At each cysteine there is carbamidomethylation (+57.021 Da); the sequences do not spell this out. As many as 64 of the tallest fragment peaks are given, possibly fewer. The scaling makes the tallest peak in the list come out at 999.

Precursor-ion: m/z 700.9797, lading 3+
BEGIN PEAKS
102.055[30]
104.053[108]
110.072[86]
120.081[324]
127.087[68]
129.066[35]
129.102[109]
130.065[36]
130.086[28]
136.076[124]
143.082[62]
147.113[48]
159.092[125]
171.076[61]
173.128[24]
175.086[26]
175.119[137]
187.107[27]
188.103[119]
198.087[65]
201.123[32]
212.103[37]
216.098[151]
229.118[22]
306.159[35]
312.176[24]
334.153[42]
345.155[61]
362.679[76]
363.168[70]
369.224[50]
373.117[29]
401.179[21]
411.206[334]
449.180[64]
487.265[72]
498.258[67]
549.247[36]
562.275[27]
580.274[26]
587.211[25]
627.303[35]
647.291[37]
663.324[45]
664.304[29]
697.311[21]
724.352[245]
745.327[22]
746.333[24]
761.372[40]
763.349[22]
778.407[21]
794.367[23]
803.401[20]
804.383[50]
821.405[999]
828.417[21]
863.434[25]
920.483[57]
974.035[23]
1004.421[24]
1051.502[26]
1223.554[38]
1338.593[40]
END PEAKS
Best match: NTFWDVDGS[Formyl]MVPPEWHR (0.85)
PTMs: formylation on S9; Share of listed intensity explained: 74%; Bonds covered: 13 of 16; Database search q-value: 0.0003; Source protein: NADH dehydrogenase [ubiquinone] 1 alpha subcomplex subunit 12 (Ndufa12, Q7TMF3); Neutral mass: 2099.917 Da; Residues the ladder does not order: N1-T2, D5-V6, G8-S9
Fragment assignments: 175.119 y1, 312.176 y2, 498.258 y3, 627.303 y4, 724.352 y5, 362.679 y5(2+), 821.405 y6, 411.206 y6(2+), 920.483 y7, 1051.502 y8, 1223.554 y10, 1338.593 y11, 216.098 b2, 363.168 b3, 549.247 b4, 763.349 b6, 803.401 y6-H2O, 804.383 y6-NH3, 198.087 b2-H2O, 345.155 b3-H2O, 745.327 b6-H2O, 188.103 a2, 306.159 int FW-CO, 334.153 int FW, 401.179 int WDV, 449.180 int FWD, 647.291 int PPEWH, 102.055 imm E, 104.053 imm M, 110.072 imm H, 120.081 imm F, 159.092 imm W

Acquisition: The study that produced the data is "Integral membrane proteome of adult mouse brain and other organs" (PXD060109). Sample from Mus musculus. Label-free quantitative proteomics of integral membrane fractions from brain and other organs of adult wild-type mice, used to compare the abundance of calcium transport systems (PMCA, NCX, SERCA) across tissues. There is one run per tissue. Conditions of this sample: genotype: wild type; material: heart; extract: integral membrane fraction (carbonate-extracted); time: adult. Protease used: trypsin.